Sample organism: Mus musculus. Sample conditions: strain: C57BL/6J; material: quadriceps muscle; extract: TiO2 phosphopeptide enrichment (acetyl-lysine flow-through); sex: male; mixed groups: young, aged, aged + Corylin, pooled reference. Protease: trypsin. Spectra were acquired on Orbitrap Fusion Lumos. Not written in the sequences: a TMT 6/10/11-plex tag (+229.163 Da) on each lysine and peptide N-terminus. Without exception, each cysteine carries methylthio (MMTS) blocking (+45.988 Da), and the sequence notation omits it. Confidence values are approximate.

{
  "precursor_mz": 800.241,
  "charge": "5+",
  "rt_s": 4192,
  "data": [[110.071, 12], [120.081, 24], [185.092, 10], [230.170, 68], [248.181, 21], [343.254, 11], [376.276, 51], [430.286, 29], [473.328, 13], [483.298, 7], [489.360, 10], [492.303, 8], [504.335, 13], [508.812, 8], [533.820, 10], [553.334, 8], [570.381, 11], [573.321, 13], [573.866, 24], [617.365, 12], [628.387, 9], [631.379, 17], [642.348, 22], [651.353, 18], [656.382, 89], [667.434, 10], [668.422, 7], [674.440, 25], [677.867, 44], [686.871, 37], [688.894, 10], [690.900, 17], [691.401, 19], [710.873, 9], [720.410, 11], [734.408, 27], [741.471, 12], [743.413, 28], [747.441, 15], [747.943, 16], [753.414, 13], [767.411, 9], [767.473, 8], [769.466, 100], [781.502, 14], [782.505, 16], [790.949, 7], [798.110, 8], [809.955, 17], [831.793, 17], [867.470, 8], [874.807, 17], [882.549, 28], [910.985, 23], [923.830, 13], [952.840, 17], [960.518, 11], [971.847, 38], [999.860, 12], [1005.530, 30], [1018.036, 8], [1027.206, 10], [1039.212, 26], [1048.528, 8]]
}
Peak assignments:
- y1 +K, 376.276
- y2 +Q, 504.335
- y4 +GI, 674.440
- y6++ +KD, 573.866
- y7++ +D, 631.379
- y8++ +D, 688.894
- y9++ +E, 753.414
- y10++ +I, 809.955
- y11++ +D, 867.470
- y12++ +S, 910.985
- y13++ +V, 960.518
- y14++ +D, 1018.036
- y15+++ +K, 798.110
- y16+++ +T, 831.793
- y17+++ +E, 874.807
- y18+++ +F, 923.830
- y19+++ +S, 952.840
- y20+++ +G, 971.847
- y21+++ +T, 1005.530
- y22+++ +T, 1039.212
- b1 +L, 343.254
- b2 +S, 430.286
- b4 +PE, 656.382
- b5 +L, 769.466
- b6 +L, 882.549
- a4, 628.387
- a5, 741.471
- int. SP, 185.092
- immonium F, 120.081
- intact tag, 230.170
Possible sequences:
1. LSPELLTTGSFETKDVSDIEDDKDGIQK (99%)
Elemental formula: C164[13C]16H294N36[15N]4O60 | Intensity explained: 61% | Protein's organism: Mus musculus | Stretches of unproven order: P3-E4, K23-D24, G25-I26